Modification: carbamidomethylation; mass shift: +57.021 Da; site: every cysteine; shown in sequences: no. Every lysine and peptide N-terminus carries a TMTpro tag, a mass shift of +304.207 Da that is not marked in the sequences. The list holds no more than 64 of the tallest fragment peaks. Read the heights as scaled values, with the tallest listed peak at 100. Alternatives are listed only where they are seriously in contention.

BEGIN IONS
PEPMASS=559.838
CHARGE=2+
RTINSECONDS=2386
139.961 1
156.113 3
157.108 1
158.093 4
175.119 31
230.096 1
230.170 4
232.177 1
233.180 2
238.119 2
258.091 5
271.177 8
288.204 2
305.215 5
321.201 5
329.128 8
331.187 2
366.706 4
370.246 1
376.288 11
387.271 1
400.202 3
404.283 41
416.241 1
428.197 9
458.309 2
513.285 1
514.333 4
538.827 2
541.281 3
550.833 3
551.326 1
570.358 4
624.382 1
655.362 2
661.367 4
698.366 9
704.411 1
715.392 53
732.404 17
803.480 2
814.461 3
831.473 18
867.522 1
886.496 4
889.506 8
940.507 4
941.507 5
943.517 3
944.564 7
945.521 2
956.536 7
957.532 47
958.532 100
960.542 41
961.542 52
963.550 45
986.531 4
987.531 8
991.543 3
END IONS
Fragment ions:
715.392: y6
404.283: b1
175.119: y1
831.473: b5
732.404: b4
376.288: a1
428.197: internal PCAV
698.366: y6-NH3
329.128: internal PCA
271.177: y2-NH3
944.564: b6
305.215: intact tag
158.093: y1-NH3
661.367: b3
541.281: internal PCAVL
550.833: precursor-H2O 2+
458.309: y4
288.204: y2
803.480: a5
370.246: y3-NH3
704.411: a4
157.108: y1-H2O
387.271: y3
551.326: precursor-NH3 2+
Call: VPCAVLR, probability 99%
Mods: only the fixed ones | Monoisotopic mass: 1117.6602 Da | Taxon: Mus musculus | Precursor neutral mass: 1117.661 Da | Residues whose order the peaks leave open: P2-C3

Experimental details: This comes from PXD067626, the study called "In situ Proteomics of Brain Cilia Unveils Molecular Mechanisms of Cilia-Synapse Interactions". The sample originates from Mus musculus. The sample: extract: streptavidin-enriched biotinylated proteins; fraction: fraction 9. Enzyme: trypsin. Precursor fragmentation: HCD.